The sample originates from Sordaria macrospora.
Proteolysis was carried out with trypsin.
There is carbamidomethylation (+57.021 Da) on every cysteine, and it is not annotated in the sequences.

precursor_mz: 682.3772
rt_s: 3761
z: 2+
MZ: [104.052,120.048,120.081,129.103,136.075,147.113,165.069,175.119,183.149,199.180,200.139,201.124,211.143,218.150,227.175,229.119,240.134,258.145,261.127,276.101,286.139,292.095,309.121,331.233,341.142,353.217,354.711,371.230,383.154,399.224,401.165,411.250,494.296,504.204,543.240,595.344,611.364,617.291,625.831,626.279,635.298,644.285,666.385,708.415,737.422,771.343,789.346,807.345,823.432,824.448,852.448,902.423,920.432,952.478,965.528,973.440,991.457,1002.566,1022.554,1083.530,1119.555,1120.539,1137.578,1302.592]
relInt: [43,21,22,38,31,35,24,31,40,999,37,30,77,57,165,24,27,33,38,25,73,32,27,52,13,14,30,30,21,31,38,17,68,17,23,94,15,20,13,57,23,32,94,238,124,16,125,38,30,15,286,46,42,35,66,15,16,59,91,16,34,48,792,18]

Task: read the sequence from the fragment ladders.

Precursor: m/z 682.3772; charge: 2+; neutral mass: 1362.740 Da.

Start at 19.018 (water plus a proton) and follow the y series from the C-terminus:
y1 147.113: +128.095 = K
y2 218.150: +71.037 = A
y3 331.233: +113.083 = L/I
y4 494.296: +163.063 = Y
y5 595.344: +101.048 = T
y6 666.385: +71.041 = A
y7 737.422: +71.037 = A
y8 852.448: +115.026 = D
y9 965.528: +113.080 = L/I
y10 1022.554: +57.026 = G
y11 1137.578: +115.024 = possibly D
End of the y ladder to MH+: 226.17 = possibly L/I + L/I

b series, read from the N-terminus, beginning at a proton (1.007):
b2 227.175: +226.168 = possibly L/I + L/I
b4 399.224: +172.049 = a gap that may be D + G (this step gives no order)

These singly charged ions give only part of the sequence: [gap 226.168][gap 115.024]GLDAATYLAK. Read L as L or I.

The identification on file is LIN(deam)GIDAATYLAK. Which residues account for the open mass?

226.168 Da is LI, whose residues add up to 226.168.
115.024 Da is N(deam), whose residues add up to 115.027.
Its calculated mass is 1362.739 Da, and the precursor gives 1362.740.

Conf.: secure, 99%
Interpreted peaks: 129.103 is y1-H2O, 136.075 is imm(Y), 147.113 is y1, 199.180 is a2, 200.139 is y2-H2O, 201.124 is y2-NH3, 218.150 is y2, 227.175 is b2, 229.119 is int. IN(deam), 286.139 is int. IN(deam)G, 331.233 is y3, 371.230 is a4, 399.224 is b4, 401.165 is int. N(deam)GID, 494.296 is y4, 595.344 is y5, 625.831 is y12²⁺, 666.385 is y6, 737.422 is y7, 852.448 is y8, 965.528 is y9, 1022.554 is y10, 1137.578 is y11